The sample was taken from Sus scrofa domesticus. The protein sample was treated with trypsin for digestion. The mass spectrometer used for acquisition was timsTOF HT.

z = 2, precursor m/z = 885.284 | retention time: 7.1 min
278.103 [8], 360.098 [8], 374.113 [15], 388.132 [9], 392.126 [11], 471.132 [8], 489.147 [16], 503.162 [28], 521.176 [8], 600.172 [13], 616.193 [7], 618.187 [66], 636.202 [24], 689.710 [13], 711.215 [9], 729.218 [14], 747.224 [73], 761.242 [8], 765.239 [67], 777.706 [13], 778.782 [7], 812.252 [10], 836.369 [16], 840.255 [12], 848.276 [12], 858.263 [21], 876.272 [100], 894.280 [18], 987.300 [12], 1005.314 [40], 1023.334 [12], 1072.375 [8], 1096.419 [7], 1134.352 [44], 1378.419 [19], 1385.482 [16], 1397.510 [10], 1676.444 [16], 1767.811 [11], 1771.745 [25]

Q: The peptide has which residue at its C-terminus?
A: Glutamate, E.

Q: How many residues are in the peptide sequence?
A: 14 residues.

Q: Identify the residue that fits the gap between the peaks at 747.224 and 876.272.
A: Peak-to-peak difference 129.048; matches glutamate (E), residue mass 129.043.

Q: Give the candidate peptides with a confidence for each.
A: EEDEDEEEEDEDEE
Conf.: 99%

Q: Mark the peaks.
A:
y3 +DEE: 392.13
y4 +E: 521.18
y5 +D: 636.20
y6 +E: 765.24
y7 +E: 894.28
y8 +E: 1023.33
b3 +EED: 374.11
b4 +E: 503.16
b5 +D: 618.19
b6 +E: 747.22
b7 +E: 876.27
b8 +E: 1005.31
b9 +E: 1134.35
b11 +DE: 1378.42
b5-H2O: 600.17
b6-H2O: 729.22
b7-H2O: 858.26
b8-H2O: 987.30
a7: 848.28
int. EEE: 388.13
int. EDED: 489.15

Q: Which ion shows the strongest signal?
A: m/z 876.272 is labelled b7, which refers to the first 7 residues (EEDEDEE), charge 1+.